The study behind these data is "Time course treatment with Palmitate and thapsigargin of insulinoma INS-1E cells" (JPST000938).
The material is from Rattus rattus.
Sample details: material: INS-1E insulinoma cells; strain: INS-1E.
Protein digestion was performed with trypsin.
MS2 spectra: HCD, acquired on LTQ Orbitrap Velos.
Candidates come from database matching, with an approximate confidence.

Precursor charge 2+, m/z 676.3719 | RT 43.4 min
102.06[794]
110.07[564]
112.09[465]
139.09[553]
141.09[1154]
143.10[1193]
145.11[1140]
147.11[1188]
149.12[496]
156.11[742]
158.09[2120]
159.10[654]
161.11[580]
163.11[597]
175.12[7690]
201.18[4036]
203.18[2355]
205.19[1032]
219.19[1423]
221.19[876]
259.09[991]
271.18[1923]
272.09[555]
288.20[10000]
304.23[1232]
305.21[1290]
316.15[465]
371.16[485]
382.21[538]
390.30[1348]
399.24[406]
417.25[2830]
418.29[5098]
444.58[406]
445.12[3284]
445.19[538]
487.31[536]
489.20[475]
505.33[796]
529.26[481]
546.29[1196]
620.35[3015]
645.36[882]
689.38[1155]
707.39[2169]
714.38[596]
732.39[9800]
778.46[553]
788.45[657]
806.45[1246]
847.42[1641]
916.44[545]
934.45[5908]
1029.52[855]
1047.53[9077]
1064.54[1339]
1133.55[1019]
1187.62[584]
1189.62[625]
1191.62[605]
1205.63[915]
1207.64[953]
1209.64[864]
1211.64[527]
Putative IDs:
  [+304.2054]-LSDSVEELR 99%
Mods: an iTRAQ 8-plex tag on the N-terminus; Mass error: -0.4 ppm; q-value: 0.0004; From protein: Mitochondrial import receptor subunit TOM34 (Tomm34, A0A8I6AAW4); Order not shown by the fragments: none
Explained peaks: 175.12 y1 +R, 288.20 y2 +L, 417.25 y3 +E, 546.29 y4 +E, 645.36 y5 +V, 732.39 y6 +S, 847.42 y7 +D, 934.45 y8 +S, 418.29 b1 +[+304.2054]-L, 505.33 b2 +S, 620.35 b3 +D, 707.39 b4 +S, 806.45 b5 +V, 1064.54 b7 +EE, 158.09 y1-NH3, 271.18 y2-NH3, 399.24 y3-H2O, 529.26 y4-NH3, 714.38 y6-H2O, 916.44 y8-H2O, 487.31 b2-H2O, 689.38 b4-H2O, 788.45 b5-H2O, 390.30 a1, 778.46 a5, 259.09 internal EE, 316.15 internal SVE, 445.19 internal SVEE, 102.06 imm E, 112.09 imm R-NH3, 305.21 tag ion